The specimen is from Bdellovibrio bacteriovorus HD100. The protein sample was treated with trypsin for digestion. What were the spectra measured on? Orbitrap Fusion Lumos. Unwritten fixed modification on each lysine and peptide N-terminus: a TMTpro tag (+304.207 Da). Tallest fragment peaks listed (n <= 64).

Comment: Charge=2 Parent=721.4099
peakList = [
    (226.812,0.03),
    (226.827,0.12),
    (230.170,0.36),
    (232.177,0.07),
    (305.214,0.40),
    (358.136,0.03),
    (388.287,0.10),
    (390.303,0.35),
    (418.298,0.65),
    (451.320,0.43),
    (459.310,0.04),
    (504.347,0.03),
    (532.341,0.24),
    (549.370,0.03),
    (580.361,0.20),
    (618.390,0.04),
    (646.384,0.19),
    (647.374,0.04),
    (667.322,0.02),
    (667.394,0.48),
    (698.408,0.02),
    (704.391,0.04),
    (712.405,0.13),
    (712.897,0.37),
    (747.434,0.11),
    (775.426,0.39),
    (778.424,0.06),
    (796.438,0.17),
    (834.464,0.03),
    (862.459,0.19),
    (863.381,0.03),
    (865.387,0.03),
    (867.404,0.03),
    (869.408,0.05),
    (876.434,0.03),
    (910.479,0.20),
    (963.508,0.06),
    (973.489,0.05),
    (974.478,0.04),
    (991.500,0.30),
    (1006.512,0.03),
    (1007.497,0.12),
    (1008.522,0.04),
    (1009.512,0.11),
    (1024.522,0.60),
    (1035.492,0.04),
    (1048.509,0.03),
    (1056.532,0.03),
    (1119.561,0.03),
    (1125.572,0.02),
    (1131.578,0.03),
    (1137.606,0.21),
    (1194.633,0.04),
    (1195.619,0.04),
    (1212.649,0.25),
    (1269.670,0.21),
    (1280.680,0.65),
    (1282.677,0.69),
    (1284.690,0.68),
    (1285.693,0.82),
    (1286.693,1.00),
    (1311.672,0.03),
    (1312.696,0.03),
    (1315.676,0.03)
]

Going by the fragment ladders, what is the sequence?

Since the precursor at m/z 721.4099 has charge 2+, its neutral mass is 1440.805 Da.

y ions read from the C-terminal end; the starting point is water plus a proton (19.018):
y1 451.320: +432.302 = K(+304.21)
y2 580.361: +129.041 = E
y3 667.394: +87.033 = S
y4 796.438: +129.044 = E
y5 910.479: +114.041 = N
y6 1024.522: +114.043 = N
MH+ minus the last y ion: 417.29 = L/I with the terminal +304.21

b ladder as read from the N-terminus, with a proton (1.007) as the base:
b1 418.298: +417.291 = L/I with the terminal +304.21
b2 532.341: +114.043 = N
b3 646.384: +114.043 = N
b4 775.426: +129.042 = E
b5 862.459: +87.033 = S
b6 991.500: +129.041 = E
From the end of the b ladder to the whole peptide (MH+, less water): 432.30 = K(+304.21)

Assigned peptide INNESEK, theoretical mass 1440.807 Da. Note that the steps do not separate L from I.

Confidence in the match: 0.99
Peaks accounted for:
451.320,y1
580.361,y2
667.394,y3
796.438,y4
910.479,y5
1024.522,y6
418.298,b1
532.341,b2
646.384,b3
775.426,b4
862.459,b5
991.500,b6
778.424,y4-H2O
1006.512,y6-H2O
1007.497,y6-NH3
973.489,b6-H2O
974.478,b6-NH3
390.303,a1
504.347,a2
618.390,a3
747.434,a4
834.464,a5
963.508,a6
712.405,prec-H2O 2+
712.897,prec-NH3 2+
358.136,int(NNE)
305.214,whole tag